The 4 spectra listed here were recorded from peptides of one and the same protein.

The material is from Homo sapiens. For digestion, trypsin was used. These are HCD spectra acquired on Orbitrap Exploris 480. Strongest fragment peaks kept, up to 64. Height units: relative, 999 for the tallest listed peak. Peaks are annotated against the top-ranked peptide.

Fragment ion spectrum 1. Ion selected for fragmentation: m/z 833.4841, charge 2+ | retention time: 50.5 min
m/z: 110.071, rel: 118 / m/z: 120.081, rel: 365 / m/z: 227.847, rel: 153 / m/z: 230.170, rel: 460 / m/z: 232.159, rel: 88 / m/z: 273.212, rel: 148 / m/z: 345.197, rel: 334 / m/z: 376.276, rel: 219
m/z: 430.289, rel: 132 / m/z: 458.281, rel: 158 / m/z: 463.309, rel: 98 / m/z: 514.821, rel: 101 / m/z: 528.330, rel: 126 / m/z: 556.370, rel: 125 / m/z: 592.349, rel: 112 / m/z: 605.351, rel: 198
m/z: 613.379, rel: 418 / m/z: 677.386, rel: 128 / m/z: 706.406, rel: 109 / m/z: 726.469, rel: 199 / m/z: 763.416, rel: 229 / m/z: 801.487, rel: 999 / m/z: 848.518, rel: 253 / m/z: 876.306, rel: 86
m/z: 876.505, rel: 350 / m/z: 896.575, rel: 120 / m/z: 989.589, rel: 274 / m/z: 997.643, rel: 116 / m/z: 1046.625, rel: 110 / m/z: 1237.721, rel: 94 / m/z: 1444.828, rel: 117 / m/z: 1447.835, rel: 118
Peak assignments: 376.276 = y1 +K[TMT6plex]; 677.386 = y4 +GPM[Oxidation]; 345.197 = b1 +[TMT6plex]-D; 458.281 = b2 +I; 605.351 = b3 +F; 763.416 = b5 +TG; 876.505 = b6 +L; 989.589 = b7 +I; 556.370 = y3-CH4SO; 726.469 = y5-CH4SO; 896.575 = y7-CH4SO; 430.289 = a2; 801.487 = parent-CH4SO 2+; 120.081 = F immonium; 230.170 = cleaved tag
Rank 1: [TMT6plex]-DIFTGLIGPM[Oxidation]K[TMT6plex]
Conf.: 99%
Not ruled out: nothing close

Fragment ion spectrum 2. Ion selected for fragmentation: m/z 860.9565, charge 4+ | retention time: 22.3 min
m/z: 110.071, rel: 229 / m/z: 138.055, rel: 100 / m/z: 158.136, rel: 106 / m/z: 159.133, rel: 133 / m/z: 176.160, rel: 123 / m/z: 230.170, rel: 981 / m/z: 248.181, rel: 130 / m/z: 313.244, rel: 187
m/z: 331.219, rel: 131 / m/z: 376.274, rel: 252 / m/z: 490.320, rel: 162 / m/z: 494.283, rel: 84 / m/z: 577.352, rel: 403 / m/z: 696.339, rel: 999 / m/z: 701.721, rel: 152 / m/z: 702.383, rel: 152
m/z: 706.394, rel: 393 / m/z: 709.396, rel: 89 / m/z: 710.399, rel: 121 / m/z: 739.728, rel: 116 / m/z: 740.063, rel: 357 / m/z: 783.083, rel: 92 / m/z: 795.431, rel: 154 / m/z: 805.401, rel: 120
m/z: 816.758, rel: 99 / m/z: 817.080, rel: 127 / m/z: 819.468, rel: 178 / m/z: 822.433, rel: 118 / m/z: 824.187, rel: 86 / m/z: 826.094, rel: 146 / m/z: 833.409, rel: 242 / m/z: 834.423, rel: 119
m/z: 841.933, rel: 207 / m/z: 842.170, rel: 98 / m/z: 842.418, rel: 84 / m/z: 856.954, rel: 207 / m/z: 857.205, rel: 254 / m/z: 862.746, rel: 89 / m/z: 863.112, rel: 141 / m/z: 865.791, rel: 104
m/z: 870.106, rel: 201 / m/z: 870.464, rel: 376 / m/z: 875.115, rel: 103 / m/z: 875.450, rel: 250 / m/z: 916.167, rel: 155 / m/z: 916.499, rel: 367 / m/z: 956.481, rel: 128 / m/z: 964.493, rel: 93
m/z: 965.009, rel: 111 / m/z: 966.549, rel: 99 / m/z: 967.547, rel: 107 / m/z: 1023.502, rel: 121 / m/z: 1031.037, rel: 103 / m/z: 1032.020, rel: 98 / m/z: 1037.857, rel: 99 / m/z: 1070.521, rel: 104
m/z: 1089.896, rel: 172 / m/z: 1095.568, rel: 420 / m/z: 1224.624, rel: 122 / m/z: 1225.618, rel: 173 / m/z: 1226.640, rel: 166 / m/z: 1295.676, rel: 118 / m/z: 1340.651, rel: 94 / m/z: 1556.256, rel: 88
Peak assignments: 376.274 = y1 +K[TMT6plex]; 490.320 = y2 +N; 577.352 = y3 +S; 706.394 = y4 +E; 819.468 = y5 +I; 966.549 = y6 +F; 1224.624 = y8 +EE; 331.219 = b1 +[TMT6plex]-T; 494.283 = b2 +Y; 696.339 = b4 +SD; 833.409 = b5 +H; 739.728 = b13 3+; 805.401 = a5; 110.071 = H immonium; 230.170 = cleaved tag; 967.547 = y6 13C; 1225.618 = y8 13C
Rank 1: [TMT6plex]-TYSDHPEK[TMT6plex]VNK[TMT6plex]DDEEFIESNK[TMT6plex]
Conf.: 99%
Not ruled out: nothing close

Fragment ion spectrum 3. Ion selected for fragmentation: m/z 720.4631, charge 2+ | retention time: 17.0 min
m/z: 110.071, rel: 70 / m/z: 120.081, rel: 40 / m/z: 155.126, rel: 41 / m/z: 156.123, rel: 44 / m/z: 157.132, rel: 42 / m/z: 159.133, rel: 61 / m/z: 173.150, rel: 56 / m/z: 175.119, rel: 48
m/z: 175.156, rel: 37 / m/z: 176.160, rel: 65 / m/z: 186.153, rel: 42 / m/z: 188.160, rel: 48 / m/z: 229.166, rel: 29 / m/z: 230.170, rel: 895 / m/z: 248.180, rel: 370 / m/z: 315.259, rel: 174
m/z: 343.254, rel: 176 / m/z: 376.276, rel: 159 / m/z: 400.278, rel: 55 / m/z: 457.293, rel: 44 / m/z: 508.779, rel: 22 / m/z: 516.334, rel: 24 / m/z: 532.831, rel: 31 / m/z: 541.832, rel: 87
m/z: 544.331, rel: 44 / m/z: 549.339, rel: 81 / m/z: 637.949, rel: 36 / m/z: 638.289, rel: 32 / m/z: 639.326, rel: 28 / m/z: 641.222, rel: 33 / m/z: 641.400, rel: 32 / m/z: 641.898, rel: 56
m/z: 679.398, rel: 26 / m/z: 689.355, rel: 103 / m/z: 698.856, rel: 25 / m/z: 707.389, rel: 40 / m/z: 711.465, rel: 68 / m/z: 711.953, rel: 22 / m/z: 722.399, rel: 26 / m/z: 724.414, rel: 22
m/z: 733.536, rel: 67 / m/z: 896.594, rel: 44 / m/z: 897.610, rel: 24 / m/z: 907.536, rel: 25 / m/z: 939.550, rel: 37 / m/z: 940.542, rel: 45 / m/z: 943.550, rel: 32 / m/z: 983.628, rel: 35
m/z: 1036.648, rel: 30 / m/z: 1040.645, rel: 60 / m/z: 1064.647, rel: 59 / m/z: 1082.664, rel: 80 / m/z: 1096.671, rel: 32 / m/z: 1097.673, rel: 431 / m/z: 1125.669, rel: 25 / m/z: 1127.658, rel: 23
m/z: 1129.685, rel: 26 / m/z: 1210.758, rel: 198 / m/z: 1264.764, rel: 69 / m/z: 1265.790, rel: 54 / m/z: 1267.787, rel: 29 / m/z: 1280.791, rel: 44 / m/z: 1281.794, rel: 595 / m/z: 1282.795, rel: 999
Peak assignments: 376.276 = y1 +K[TMT6plex]; 733.536 = y2 +K[TMT6plex]; 896.594 = y3 +Y; 983.628 = y4 +S; 1040.645 = y5 +G; 1097.673 = y6 +G; 549.339 = y6 2+; 343.254 = b1 +[TMT6plex]-I; 400.278 = b2 +G; 457.293 = b3 +G; 544.331 = b4 +S; 707.389 = b5 +Y; 1064.647 = b6 +K[TMT6plex]; 532.831 = b6 2+; 315.259 = a1; 516.334 = a4; 679.398 = a5; 1036.648 = a6; 711.465 = parent-H2O 2+; 711.953 = parent-NH3 2+; 230.170 = cleaved tag
Rank 1: [TMT6plex]-IGGSYK[TMT6plex]K[TMT6plex]
Conf.: 99%
Not ruled out: nothing close

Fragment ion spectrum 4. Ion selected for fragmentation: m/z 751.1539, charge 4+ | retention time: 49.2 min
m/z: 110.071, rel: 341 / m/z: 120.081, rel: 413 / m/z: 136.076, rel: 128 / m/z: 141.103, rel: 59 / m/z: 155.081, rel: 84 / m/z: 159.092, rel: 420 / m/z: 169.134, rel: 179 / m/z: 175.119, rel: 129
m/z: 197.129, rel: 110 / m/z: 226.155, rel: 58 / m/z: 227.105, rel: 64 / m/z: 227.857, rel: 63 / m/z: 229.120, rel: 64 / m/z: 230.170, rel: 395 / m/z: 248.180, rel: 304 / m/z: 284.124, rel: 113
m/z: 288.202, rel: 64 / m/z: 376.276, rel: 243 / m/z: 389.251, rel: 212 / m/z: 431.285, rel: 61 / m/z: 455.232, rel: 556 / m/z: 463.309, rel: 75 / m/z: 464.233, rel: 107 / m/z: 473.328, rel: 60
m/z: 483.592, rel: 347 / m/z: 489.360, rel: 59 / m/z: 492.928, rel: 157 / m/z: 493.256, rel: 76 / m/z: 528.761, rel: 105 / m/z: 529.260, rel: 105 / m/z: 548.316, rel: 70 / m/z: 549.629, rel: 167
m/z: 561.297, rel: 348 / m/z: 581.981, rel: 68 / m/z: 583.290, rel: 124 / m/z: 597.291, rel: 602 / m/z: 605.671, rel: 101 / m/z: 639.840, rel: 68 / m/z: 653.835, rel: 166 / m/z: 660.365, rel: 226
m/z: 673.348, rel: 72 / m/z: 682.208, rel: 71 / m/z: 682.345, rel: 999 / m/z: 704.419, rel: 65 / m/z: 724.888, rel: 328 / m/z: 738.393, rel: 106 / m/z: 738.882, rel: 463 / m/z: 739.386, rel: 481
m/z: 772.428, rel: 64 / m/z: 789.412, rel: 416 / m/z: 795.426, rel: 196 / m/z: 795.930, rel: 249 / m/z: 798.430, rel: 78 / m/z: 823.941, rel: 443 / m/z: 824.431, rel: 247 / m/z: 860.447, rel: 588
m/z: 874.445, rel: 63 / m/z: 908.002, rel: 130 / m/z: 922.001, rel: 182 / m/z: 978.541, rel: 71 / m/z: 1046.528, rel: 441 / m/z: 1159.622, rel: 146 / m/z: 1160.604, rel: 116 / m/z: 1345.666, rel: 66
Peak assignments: 175.119 = y1 +R; 288.202 = y2 +I; 389.251 = y3 +T; 561.297 = y5 +GD; 660.365 = y6 +V; 789.412 = y7 +E; 860.447 = y8 +A; 1046.528 = y9 +W; 1159.622 = y10 +I; 798.430 = b5; 464.233 = b6 2+ +E; 528.761 = b7 2+ +E; 597.291 = b8 2+ +H; 653.835 = b9 2+ +L; 682.345 = b10 2+ +G; 455.232 = b10 3+; 738.882 = b11 2+ +I; 492.928 = b11 3+; 795.426 = b12 2+ +L; 823.941 = b13 2+ +G; 549.629 = b13 3+; 581.981 = b14 3+ +P; 922.001 = b15 2+ +V; 978.541 = b16 2+ +I; 738.393 = b18 3+ +WA; 1345.666 = b10-H2O; 673.348 = b10-H2O 2+; 155.081 = int GP; 169.134 = int PV-CO; 197.129 = int PV; 227.105 = int PE; 229.120 = int EV; 284.124 = int GPE; 110.071 = H immonium; 159.092 = W immonium; 230.170 = cleaved tag; 529.260 = b7 2+ 13C; 739.386 = b11 2+ 13C; 795.930 = b12 2+ 13C
Rank 1: [TMT6plex]-ERGPEEEHLGILGPVIWAEVGDTIR
Conf.: 99%
Not ruled out: nothing close

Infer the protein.
Ceruloplasmin (CP, P00450).

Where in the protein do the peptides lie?
IGGSYKK (416-422), ERGPEEEHLGILGPVIWAEVGDTIR (438-462), DIFTGLIGPMK (548-558), TYSDHPEKVNKDDEEFIESNK (937-957).

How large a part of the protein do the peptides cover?
The coverage comes to 64 of 1065 residues, or 6%.